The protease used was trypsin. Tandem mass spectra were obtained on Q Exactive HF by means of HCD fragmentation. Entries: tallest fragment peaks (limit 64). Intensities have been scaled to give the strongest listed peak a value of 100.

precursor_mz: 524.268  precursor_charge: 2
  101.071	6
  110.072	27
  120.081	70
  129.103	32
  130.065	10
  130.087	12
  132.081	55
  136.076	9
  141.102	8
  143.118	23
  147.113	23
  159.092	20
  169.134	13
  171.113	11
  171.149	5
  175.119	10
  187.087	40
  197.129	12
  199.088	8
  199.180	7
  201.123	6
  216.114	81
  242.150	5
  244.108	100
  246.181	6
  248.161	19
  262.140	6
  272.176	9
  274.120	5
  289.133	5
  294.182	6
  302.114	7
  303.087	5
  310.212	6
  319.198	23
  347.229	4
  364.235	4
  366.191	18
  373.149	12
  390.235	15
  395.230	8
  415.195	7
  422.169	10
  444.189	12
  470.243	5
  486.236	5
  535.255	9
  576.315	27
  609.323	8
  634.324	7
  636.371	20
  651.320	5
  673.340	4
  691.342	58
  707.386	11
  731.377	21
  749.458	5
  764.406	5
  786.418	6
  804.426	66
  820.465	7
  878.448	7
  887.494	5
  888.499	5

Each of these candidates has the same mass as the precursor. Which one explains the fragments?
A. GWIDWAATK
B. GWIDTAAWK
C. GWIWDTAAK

A, peptide GWIDWAATK.

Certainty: confident
Peak labels:
- 129.103: y1-H2O
- 130.087: y1-NH3
- 147.113: y1
- 159.092: imm(W)
- 216.114: a2
- 244.108: b2
- 248.161: y2
- 274.120: int(DW-CO)
- 302.114: int(DW)
- 319.198: y3
- 373.149: int(DWA)
- 390.235: y4
- 415.195: int(WID)
- 444.189: int(DWAA)
- 486.236: int(IDWA)
- 576.315: y5
- 691.342: y6
- 786.418: y7-H2O
- 804.426: y7
Probably mixed in: LIHQTNLILQTFK/3 at m/z 523.64, with y2 294.182, b3 364.235, y3 395.230, y5 636.371, b6 707.386, y6 749.458, b7 820.465